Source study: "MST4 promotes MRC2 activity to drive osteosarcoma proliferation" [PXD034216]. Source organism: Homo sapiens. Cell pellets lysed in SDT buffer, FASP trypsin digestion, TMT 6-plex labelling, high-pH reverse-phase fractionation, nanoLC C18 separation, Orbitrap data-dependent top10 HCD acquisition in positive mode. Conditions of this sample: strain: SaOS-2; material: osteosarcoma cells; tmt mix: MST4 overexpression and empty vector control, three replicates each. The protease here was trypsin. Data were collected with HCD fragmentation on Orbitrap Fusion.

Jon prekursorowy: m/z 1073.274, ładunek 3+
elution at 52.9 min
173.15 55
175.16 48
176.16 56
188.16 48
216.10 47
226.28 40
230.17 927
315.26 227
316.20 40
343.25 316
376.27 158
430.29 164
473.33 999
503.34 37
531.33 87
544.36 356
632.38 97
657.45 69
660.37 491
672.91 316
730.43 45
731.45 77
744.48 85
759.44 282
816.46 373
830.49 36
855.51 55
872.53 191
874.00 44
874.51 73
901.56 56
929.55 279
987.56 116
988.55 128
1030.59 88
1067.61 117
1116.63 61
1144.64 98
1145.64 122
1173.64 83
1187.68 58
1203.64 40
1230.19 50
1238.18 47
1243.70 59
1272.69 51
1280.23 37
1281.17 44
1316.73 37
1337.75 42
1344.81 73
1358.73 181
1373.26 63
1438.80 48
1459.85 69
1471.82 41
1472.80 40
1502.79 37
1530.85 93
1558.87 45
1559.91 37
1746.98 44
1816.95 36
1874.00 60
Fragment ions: 376.27 y1; 473.33 y2; 544.36 y3; 657.45 y4; 744.48 y5; 872.53 y6; 987.56 y7; 1344.81 y8; 672.91 y8++; 1459.85 y9; 730.43 y9++; 830.49 y11++; 1746.98 y12; 874.00 y12++; 1230.19 y19++; 343.25 b1; 430.29 b2; 531.33 b3; 660.37 b4; 759.44 b5; 816.46 b6; 929.55 b7; 1030.59 b8; 1144.64 b9; 1243.70 b10; 1358.73 b11; 1471.82 b12; 1874.00 b16; 1173.64 b18++; 1281.17 b20++; 855.51 y6-NH3; 315.26 a1; 503.34 a3; 632.38 a4; 731.45 a5; 901.56 a7; 216.10 TN internal; 230.17 cleaved tag; 874.51 y12++ M+1; 988.55 y7 M+1; 1145.64 b9 M+1
Proposed peptide: [+229.1629]-ISTEVGITNVDLSTVDK[+229.1629]DQSIAPK[+229.1629] (99%)
Modified residues: a TMT 6/10/11-plex tag on the N-terminus, a TMT 6/10/11-plex tag on K17 and a TMT 6/10/11-plex tag on K24
Elemental formula: C132[13C]12H244N31[15N]3O47
Cleavages seen: 22 of 23
From protein: Dolichyl-diphosphooligosaccharide--protein glycosyltransferase subunit 2 (RPN2, P04844)
Species: Homo sapiens